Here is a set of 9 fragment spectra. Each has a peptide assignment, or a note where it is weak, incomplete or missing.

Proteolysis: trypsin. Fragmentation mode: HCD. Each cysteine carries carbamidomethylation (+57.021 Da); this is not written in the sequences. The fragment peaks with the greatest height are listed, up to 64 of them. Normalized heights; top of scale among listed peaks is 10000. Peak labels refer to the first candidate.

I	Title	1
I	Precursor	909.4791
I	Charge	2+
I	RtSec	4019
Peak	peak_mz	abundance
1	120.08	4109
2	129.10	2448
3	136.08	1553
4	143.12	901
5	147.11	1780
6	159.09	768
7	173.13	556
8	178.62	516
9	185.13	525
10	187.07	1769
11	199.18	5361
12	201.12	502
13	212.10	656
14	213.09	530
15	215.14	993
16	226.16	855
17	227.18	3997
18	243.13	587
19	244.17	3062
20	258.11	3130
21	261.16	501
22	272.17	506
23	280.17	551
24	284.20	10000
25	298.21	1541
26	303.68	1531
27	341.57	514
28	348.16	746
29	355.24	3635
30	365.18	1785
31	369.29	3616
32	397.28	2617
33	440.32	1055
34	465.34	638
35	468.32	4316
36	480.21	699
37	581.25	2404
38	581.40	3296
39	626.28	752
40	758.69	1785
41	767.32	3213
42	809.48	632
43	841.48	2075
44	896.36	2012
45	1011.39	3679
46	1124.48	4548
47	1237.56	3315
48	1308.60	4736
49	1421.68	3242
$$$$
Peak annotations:
147.11,y1
365.18,y2
480.21,y3
581.25,y4
767.32,y6
896.36,y7
1011.39,y8
1124.48,y9
1237.56,y10
1308.60,y11
1421.68,y12
227.18,b2
284.20,b3
397.28,b4
581.40,b6
129.10,y1-H2O
348.16,y2-NH3
199.18,a2
369.29,a4
185.13,int LA
187.07,int EG
298.21,int ILA
355.24,int GILA
159.09,immonium W
ID: ILGILALIDEGETDW[+31.9898]K
Estimated confidence: 90%
Modified residues: dioxidation on W15 | Precursor error: -1.2 ppm | Share of listed intensity explained: 69% | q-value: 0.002 | Source protein: Inorganic pyrophosphatase 2, mitochondrial (PPA2, Q9H2U2)

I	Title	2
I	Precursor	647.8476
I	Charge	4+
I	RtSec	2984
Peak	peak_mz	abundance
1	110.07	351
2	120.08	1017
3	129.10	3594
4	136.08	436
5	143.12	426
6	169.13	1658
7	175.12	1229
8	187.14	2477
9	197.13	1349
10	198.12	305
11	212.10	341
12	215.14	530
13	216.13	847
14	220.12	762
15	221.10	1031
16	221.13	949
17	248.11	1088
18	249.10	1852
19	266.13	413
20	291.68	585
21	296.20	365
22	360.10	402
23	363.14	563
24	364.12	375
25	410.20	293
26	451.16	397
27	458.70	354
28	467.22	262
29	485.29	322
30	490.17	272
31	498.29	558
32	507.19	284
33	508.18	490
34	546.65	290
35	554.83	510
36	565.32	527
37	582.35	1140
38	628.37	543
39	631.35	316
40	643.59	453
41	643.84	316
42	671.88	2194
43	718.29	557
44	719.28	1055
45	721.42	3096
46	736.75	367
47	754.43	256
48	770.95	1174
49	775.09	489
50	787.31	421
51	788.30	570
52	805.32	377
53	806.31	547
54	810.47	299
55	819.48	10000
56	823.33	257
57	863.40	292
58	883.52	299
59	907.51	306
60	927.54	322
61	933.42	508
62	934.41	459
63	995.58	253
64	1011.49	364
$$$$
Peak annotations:
175.12,y1
485.29,y4
582.35,y5
291.68,y5(2+)
754.43,y7
995.58,y10
498.29,y10(2+)
554.83,y11(2+)
628.37,y12(2+)
671.88,y13(2+)
721.42,y14(2+)
770.95,y15(2+)
819.48,y16(2+)
546.65,y16(3+)
883.52,y17(2+)
736.75,y22(3+)
775.09,y23(3+)
266.13,b2
823.33,b8
565.32,y5-NH3
907.51,y9-NH3
810.47,y16-H2O(2+)
248.11,b2-H2O
249.10,b2-NH3
363.14,b3-H2O
364.12,b3-NH3
451.16,b4-NH3
507.19,b5-H2O
508.18,b5-NH3
718.29,b7-H2O
719.28,b7-NH3
805.32,b8-H2O
806.31,b8-NH3
933.42,b9-H2O
934.41,b9-NH3
643.59,prec-NH3(4+)
169.13,int PV-CO
187.14,int LT-CO
197.13,int PV
198.12,int SK-H2O
212.10,int PN
215.14,int LT
216.13,int SK
296.20,int PVV
110.07,immonium H
120.08,immonium F
643.84,prec-NH3(4+) isotope
ID: QHN[+0.9840]SGPNSKPVVSFIAGLTAPPGRR
Estimated confidence: 95%
Modified residues: deamidation on N3 | Precursor error: -0.2 ppm | Share of listed intensity explained: 80% | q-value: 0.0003 | Source protein: Succinate--CoA ligase [ADP/GDP-forming] subunit alpha, mitochondrial (SUCLG1, P53597)

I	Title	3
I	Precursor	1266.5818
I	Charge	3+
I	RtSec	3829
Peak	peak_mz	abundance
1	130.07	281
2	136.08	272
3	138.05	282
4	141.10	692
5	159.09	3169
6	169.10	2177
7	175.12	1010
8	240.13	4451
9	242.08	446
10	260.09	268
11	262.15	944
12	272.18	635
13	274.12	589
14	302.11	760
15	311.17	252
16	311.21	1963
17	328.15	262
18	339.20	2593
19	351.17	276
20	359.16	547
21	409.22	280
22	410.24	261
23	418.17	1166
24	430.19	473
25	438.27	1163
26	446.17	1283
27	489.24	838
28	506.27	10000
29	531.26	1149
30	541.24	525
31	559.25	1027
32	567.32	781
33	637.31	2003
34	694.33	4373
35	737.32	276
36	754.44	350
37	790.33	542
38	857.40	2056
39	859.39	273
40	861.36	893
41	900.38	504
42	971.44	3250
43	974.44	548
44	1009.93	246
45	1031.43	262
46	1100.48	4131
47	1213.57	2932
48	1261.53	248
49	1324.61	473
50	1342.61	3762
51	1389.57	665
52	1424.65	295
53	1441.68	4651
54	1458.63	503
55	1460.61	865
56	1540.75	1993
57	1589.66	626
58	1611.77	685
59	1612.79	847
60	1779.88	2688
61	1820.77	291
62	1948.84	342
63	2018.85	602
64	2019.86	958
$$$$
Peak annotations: nothing assigned
ID: no reliable match

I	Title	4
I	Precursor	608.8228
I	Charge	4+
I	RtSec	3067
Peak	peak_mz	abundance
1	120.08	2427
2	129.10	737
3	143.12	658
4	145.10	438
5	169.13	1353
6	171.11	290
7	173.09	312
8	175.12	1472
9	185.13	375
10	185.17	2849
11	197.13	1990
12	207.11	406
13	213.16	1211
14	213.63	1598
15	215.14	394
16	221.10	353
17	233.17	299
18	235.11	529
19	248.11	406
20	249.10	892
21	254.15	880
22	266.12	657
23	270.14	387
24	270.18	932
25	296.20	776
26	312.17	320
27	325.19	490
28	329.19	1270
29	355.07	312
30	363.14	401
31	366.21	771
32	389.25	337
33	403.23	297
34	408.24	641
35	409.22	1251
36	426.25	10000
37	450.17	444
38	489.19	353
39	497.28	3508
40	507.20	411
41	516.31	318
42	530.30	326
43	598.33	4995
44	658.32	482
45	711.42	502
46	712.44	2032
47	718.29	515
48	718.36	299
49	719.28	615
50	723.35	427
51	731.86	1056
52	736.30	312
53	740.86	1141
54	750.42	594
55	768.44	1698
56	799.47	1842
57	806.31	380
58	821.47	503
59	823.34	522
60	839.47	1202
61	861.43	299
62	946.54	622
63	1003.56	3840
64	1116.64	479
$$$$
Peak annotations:
175.12,y1
329.19,y3
426.25,y4
213.63,y4(2+)
497.28,y5
598.33,y6
711.42,y7
768.44,y8
839.47,y9
266.12,b2
736.30,b7
823.34,b8
740.86,b14(2+)
861.43,b17(2+)
312.17,y3-NH3
408.24,y4-H2O
409.22,y4-NH3
750.42,y8-H2O
821.47,y9-H2O
248.11,b2-H2O
249.10,b2-NH3
363.14,b3-NH3
450.17,b4-NH3
507.20,b5-NH3
718.29,b7-H2O
719.28,b7-NH3
806.31,b8-NH3
658.32,b13-H2O(2+)
731.86,b14-H2O(2+)
143.12,int GL-CO
145.10,int TA-CO
169.13,int PV-CO
171.11,int GL
173.09,int TA
185.13,int IA
197.13,int PV
207.11,int SF-CO
215.14,int LT
235.11,int SF
270.14,int TAP
296.20,int PVV
530.30,int PVVSF
120.08,immonium F
ID: QHNSGPN[+0.9840]SKPVVSFIAGLTAPPGR
Estimated confidence: 75%
Not ruled out: QHN[+0.9840]SGPNSKPVVSFIAGLTAPPGR 20%
Source protein: Succinate--CoA ligase [ADP/GDP-forming] subunit alpha, mitochondrial (SUCLG1, P53597)

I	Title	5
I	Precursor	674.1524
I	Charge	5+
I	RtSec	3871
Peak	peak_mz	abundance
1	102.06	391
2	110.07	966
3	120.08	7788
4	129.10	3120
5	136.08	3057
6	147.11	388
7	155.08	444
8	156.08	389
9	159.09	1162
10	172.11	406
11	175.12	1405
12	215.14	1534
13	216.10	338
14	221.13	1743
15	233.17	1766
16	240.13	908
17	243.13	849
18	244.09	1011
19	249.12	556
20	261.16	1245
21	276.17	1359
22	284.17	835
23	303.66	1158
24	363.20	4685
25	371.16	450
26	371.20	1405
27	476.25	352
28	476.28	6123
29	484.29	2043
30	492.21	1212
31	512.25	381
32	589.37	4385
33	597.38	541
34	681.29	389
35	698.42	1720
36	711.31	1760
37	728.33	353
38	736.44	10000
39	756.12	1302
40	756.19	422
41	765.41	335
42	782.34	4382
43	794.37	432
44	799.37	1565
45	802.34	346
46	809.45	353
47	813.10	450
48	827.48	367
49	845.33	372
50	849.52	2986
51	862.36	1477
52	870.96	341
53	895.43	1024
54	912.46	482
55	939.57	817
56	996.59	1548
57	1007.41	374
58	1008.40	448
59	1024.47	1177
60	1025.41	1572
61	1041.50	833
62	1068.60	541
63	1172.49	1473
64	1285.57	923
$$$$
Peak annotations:
175.12,y1
276.17,y2
363.20,y3
476.28,y4
589.37,y5
711.31,b6-NH3
782.34,b7-NH3
794.37,b16-NH3(2+)
216.10,int GGT
102.06,immonium E
110.07,immonium H
ID: IMRPDDANVAGNVHGGTILKM[+15.9949]IEEAGAIISTR selected as M+1
Estimated confidence: 60%

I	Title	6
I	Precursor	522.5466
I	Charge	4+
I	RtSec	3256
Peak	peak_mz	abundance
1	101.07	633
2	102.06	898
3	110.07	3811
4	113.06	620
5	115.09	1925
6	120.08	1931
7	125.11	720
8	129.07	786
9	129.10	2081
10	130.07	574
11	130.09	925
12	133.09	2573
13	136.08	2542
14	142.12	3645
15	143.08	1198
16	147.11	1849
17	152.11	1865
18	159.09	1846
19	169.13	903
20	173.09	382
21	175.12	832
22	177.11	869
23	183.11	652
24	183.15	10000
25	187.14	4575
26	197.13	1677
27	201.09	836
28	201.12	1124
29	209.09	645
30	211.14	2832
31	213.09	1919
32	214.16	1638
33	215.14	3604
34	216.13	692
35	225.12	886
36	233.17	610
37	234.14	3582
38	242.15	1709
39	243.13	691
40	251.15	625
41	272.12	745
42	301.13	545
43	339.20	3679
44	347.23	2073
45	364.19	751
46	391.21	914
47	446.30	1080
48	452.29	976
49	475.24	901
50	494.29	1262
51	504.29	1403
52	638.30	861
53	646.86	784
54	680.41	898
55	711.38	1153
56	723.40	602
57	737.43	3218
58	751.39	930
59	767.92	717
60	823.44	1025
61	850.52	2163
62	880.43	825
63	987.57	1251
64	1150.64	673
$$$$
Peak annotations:
147.11,y1
234.14,y2
347.23,y3
446.30,y4
680.41,y6
737.43,y7
850.52,y8
987.57,y9
494.29,y9(2+)
1150.64,y10
646.86,y12(2+)
711.38,y13(2+)
767.92,y14(2+)
215.14,b2
129.10,y1-H2O
130.09,y1-NH3
216.13,y2-H2O
823.44,y15-NH3(2+)
197.13,b2-H2O
187.14,a2
272.12,int EAA
339.20,int PIQ
391.21,int GPHV
452.29,int PIQI
101.07,immonium Q
102.06,immonium E
110.07,immonium H
136.08,immonium Y
ID: LTPIQIEAAYHLGPHVISK
Estimated confidence: 99%
Modified residues: none | Precursor error: -0.1 ppm | Share of listed intensity explained: 49% | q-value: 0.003 | Source protein: Integrin alpha-4 (ITGA4, P13612)

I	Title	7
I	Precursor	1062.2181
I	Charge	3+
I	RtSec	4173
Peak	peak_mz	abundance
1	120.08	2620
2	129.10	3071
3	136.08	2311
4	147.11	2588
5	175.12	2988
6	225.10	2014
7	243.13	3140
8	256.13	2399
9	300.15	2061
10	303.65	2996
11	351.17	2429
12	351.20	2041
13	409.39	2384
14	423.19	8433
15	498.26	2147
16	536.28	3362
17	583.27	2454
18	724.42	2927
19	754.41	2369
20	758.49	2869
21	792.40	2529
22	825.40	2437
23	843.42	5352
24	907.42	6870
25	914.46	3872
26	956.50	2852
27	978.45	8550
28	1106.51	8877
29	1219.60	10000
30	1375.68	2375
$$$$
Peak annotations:
147.11,y1
423.19,y3
536.28,y4
792.40,y6
907.42,y7
978.45,y8
1106.51,y9
1219.60,y10
1375.68,y12
243.13,b2
300.15,b3
843.42,b8
956.50,b9
129.10,y1-H2O
914.46,y8-CH4SO
583.27,b6-H2O
825.40,b8-H2O
ID: ELGSVDEILGPLTEILEGVLQADQQLM[+15.9949]EK selected as M+1
Estimated confidence: 90%
Modified residues: oxidation on M27 | Share of listed intensity explained: 71% | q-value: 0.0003 | Source protein: Nucleoporin NUP188 (NUP188, Q5SRE5)

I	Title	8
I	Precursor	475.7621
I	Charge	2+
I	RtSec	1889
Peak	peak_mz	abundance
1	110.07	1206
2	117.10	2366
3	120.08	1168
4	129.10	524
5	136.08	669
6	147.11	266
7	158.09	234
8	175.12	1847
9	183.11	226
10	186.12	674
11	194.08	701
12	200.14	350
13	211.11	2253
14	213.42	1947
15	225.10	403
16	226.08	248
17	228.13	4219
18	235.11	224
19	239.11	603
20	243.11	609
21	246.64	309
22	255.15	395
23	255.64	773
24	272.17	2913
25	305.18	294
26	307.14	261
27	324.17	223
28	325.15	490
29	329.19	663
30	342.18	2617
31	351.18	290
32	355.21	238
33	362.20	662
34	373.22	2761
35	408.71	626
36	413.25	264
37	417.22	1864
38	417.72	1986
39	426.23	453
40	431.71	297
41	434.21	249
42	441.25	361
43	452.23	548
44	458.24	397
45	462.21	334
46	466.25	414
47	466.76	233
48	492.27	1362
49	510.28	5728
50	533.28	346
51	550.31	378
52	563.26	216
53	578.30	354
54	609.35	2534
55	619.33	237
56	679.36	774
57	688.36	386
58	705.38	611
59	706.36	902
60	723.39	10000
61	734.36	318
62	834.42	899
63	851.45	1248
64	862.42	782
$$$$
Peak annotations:
175.12,y1
272.17,y2
373.22,y3
510.28,y4
255.64,y4(2+)
609.35,y5
305.18,y5(2+)
723.39,y6
362.20,y6(2+)
851.45,y7
426.23,y7(2+)
228.13,b2
342.18,b3
441.25,b4
578.30,b5
158.09,y1-NH3
255.15,y2-NH3
355.21,y3-H2O
492.27,y4-H2O
246.64,y4-H2O(2+)
705.38,y6-H2O
706.36,y6-NH3
834.42,y7-NH3
417.22,y7-H2O(2+)
417.72,y7-NH3(2+)
211.11,b2-NH3
324.17,b3-H2O
325.15,b3-NH3
200.14,a2
413.25,a4
550.31,a5
466.76,prec-H2O(2+)
239.11,int HT
243.11,int QN
351.18,int NVH
452.23,int NVHT
110.07,immonium H
ID: VQNVHTPR
Estimated confidence: 99%
Modified residues: none | Precursor error: +0.3 ppm | Share of listed intensity explained: 77% | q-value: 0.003 | Source protein: Cleavage and polyadenylation specificity factor subunit 1 (CPSF1, Q10570)

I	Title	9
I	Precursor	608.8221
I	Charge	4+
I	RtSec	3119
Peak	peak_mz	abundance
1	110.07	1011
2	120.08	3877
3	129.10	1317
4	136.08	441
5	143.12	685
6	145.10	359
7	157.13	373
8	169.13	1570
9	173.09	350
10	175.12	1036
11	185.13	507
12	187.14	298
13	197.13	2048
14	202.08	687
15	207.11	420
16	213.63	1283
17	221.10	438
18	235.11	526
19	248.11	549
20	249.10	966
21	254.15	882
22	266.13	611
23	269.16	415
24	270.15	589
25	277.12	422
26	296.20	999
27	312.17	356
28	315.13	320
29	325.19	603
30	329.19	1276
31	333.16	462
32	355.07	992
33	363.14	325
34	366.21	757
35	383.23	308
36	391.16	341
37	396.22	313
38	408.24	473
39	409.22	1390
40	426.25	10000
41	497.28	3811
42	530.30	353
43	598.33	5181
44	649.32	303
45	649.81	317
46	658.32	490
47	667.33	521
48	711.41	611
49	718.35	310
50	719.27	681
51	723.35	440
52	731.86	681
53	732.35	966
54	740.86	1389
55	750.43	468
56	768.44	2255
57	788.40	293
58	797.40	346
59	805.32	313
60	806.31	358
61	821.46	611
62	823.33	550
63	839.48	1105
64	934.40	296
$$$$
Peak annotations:
175.12,y1
329.19,y3
426.25,y4
213.63,y4(2+)
497.28,y5
598.33,y6
711.41,y7
768.44,y8
839.48,y9
266.13,b2
823.33,b8
667.33,b13(2+)
740.86,b14(2+)
797.40,b15(2+)
312.17,y3-NH3
408.24,y4-H2O
409.22,y4-NH3
750.43,y8-H2O
821.46,y9-H2O
248.11,b2-H2O
249.10,b2-NH3
363.14,b3-NH3
719.27,b7-NH3
805.32,b8-H2O
806.31,b8-NH3
934.40,b9-NH3
658.32,b13-H2O(2+)
731.86,b14-H2O(2+)
732.35,b14-NH3(2+)
788.40,b15-H2O(2+)
145.10,int TA-CO
157.13,int IA-CO
169.13,int PV-CO
173.09,int TA
185.13,int IA
197.13,int PV
202.08,int NS
207.11,int SF-CO
235.11,int SF
270.15,int TAP
296.20,int PVV
383.23,int PVVS
530.30,int PVVSF
110.07,immonium H
120.08,immonium F
ID: QHNSGPN[+0.9840]SKPVVSFIAGLTAPPGR
Estimated confidence: 55%
Not ruled out: QHN[+0.9840]SGPNSKPVVSFIAGLTAPPGR 40%
Source protein: Succinate--CoA ligase [ADP/GDP-forming] subunit alpha, mitochondrial (SUCLG1, P53597)